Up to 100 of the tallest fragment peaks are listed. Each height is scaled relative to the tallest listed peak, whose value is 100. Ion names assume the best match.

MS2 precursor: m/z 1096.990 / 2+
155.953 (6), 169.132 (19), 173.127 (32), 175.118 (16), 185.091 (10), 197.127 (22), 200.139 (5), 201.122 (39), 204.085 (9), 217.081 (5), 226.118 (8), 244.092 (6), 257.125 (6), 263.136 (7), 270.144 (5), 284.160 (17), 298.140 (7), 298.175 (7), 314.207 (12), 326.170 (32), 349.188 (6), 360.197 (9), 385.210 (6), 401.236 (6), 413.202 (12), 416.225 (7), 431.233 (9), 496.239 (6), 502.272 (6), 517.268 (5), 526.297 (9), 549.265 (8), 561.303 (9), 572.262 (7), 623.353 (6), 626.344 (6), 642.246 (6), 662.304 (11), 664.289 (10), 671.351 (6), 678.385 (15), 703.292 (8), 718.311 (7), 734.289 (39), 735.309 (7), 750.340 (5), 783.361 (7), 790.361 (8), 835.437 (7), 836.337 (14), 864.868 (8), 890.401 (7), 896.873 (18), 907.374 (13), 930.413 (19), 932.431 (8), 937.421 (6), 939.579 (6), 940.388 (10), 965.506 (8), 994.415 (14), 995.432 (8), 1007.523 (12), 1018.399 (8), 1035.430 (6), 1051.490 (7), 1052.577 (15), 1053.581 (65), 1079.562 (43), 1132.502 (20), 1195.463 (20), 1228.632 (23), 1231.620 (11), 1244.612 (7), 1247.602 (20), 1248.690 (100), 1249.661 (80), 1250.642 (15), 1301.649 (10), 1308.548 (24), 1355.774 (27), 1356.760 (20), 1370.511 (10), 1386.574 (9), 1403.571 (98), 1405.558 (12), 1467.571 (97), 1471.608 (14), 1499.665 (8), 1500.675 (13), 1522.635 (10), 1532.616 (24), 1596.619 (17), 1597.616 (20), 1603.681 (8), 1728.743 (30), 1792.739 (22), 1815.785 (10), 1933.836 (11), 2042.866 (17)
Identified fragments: 173.127 a2+; 175.118 y1+; 201.122 b2+; 257.125 int AGQ; 284.160 int SPV; 298.175 int LSP; 314.207 b3+; 326.170 int PVE; 360.197 y3+; 401.236 b4+; 413.202 int SPVE; 431.233 y4+; 502.272 y5+; 642.246 y11++; 662.304 y6+; 734.289 y13++; 790.361 y7+; 864.868 y16-CH4SO++; 896.873 y16++; 930.413 y9-CH4SO+; 940.388 y17++; 994.415 y9+; 1370.511 y12+; 1403.571 y13-CH4SO+; 1467.571 y13+; 1532.616 y14-CH4SO+; 1596.619 y14+; 1597.616 y14+ M+1; 1728.743 y16-CH4SO+; 1792.739 y16+; 1815.785 b17-H2O+
Peptide: TVLSPVEPSC[Carbamidomethyl]EGM[Oxidation]QC[Carbamidomethyl]AAGQR (0.99)
Mods: carbamidomethylation on C10, oxidation on M13 and carbamidomethylation on C15 | Elemental formula: C87H145N27O33S3 | Monoisotopic mass: 2191.9660 Da | Intensity explained: 41% | Species: Homo sapiens | Measured neutral mass: 2191.965 Da | Order not fixed by the main ion series: T1-V2, P5-V6, C10-E11, G12-M13, G18-Q19

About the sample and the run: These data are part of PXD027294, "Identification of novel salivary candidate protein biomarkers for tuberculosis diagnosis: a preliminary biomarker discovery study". The specimen is from Homo sapiens. Salivary proteins methanol/chloroform precipitated, FASP trypsin digestion, C18 desalting; nanoLC C18 (60 min 6-40% acetonitrile gradient) on Q Exactive Orbitrap, top-10 data-dependent acquisition, positive mode. Experimental condition: material: saliva. The protease used was trypsin. Acquired on Q Exactive with HCD.